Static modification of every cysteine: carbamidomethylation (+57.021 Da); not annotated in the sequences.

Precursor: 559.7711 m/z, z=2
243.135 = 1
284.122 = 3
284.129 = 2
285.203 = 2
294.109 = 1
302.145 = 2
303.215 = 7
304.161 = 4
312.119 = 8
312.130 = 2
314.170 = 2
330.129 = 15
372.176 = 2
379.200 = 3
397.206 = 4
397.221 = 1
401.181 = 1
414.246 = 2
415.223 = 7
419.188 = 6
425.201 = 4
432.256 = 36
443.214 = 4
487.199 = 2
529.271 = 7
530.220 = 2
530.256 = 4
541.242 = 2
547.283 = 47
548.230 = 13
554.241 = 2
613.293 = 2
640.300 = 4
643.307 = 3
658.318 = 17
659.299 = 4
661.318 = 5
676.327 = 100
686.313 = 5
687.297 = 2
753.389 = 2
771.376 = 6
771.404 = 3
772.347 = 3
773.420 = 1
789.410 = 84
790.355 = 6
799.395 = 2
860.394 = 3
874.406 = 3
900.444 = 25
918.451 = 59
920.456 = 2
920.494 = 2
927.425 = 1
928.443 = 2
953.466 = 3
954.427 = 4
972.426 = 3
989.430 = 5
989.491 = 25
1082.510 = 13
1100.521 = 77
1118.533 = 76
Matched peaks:
- 243.135: int. EL
- 285.203: y2-H2O+
- 303.215: y2+
- 312.119: b3-H2O+
- 314.170: int. AEL
- 330.129: b3+
- 372.176: int. ELE
- 401.181: int. DER
- 414.246: y3-H2O+
- 425.201: b4-H2O+
- 432.256: y3+
- 443.214: b4+
- 529.271: y4-H2O+
- 530.220: int. EDER
- 530.256: y4-NH3+
- 547.283: y4+
- 554.241: b5-H2O+
- 658.318: y5-H2O+
- 659.299: y5-NH3+
- 676.327: y5+
- 771.404: y6-H2O+
- 789.410: y6+
- 900.444: y7-H2O+
- 918.451: y7+
- 972.426: b8+
- 989.491: y8+
- 1118.533: p+
Rank 1: EAELEDERK
Probability: 99%
Chemical formula: C45H75N13O20
Intensity explained: 72%
Bonds covered: 8 of 8
Observed mass: 1117.528 Da
Order not shown by the fragments: none

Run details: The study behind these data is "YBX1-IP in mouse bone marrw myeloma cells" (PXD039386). The material is from Mus musculus. Recorded for this sample: material: bone marrow myeloma cells; treatment: immunoprecipitation with anti-YBX1 antibody; extract: YBX1 immunoprecipitate, in-gel trypsin digest. The digestion used trypsin. Note that the data were acquired on Q Exactive HF with CID fragmentation.